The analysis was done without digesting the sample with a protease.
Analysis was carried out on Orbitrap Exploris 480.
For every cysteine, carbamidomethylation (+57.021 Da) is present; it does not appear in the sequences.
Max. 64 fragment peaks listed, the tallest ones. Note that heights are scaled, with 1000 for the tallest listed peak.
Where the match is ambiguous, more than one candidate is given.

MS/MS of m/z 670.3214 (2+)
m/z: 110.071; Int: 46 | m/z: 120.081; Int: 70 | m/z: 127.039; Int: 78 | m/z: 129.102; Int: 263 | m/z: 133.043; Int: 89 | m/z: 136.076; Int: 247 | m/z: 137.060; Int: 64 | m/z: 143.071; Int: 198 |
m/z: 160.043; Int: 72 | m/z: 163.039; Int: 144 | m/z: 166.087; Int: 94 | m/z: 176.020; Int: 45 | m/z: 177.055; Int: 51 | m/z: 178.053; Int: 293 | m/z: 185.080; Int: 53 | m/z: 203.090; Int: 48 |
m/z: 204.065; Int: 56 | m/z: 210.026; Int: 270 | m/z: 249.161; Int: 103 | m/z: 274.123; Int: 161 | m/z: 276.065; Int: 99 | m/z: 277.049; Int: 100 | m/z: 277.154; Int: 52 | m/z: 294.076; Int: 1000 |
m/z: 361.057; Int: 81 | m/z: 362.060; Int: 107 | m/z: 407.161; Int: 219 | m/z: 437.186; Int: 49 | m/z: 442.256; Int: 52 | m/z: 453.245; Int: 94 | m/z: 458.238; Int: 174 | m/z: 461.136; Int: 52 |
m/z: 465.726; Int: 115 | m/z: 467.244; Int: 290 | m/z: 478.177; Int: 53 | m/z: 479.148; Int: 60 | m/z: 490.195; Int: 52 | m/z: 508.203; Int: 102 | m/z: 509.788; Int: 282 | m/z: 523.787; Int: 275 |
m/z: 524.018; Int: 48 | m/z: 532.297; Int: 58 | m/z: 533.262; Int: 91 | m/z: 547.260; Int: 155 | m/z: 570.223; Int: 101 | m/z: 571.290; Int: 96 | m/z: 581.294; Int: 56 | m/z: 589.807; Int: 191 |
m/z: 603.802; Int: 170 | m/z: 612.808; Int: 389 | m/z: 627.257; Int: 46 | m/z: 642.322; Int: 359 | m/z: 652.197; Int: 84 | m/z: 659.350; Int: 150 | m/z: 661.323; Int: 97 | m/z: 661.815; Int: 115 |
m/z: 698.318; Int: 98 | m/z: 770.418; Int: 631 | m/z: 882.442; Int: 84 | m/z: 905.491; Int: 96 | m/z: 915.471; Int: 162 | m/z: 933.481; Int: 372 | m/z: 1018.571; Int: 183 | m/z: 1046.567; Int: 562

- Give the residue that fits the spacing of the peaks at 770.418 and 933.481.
  Observed 163.063, residue mass 163.063, matched to tyrosine (Y).

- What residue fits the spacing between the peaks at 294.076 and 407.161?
  The separation is 113.085, consistent with leucine or isoleucine (L/I) at residue mass 113.084.

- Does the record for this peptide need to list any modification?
  Modifications to report: none.

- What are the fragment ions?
  294.076 y2 | 407.161 y3 | 570.223 y4 | 698.318 y5 | 882.442 y7 | 612.808 y10^2+ | 571.290 b5 | 642.322 b6 | 770.418 b7 | 933.481 b8 | 467.244 b8^2+ | 1046.567 b9 | 523.787 b9^2+ | 603.802 b10^2+ | 276.065 y2-18 | 915.471 b8-18 | 458.238 b8-18^2+ | 905.491 a8 | 1018.571 a9 | 249.161 YI-28 internal | 274.123 IC internal | 277.154 YI internal | 437.186 YIC internal | 133.043 immonium C(cam) | 136.076 immonium Y

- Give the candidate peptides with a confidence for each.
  {"DRADLAKYICD": "99%"}